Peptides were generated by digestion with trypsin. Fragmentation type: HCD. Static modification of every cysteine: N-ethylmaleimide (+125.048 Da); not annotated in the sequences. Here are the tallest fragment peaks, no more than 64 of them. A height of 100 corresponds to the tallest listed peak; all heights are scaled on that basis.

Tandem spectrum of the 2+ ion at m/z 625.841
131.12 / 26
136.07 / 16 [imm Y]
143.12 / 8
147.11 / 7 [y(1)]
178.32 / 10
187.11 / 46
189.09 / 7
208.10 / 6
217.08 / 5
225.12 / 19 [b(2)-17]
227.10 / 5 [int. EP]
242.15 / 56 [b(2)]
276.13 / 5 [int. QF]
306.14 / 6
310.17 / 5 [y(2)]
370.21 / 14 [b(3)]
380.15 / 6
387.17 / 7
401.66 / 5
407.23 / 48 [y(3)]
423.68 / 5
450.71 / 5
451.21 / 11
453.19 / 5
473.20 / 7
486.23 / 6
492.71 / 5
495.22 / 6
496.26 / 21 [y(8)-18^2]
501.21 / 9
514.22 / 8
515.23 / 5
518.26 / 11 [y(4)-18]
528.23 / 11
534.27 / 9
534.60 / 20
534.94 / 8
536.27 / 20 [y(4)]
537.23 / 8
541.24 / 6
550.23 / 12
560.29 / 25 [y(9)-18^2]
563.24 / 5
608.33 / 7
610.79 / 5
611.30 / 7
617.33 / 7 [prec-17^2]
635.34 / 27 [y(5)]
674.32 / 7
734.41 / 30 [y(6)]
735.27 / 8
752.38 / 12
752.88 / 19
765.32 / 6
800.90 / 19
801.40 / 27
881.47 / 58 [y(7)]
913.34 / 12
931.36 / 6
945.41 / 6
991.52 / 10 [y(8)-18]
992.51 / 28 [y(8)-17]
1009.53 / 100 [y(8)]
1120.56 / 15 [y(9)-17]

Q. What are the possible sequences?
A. LQQFVVEPYK - confident, 99%

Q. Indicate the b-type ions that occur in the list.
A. b2 and b3.

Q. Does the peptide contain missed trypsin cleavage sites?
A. There are none.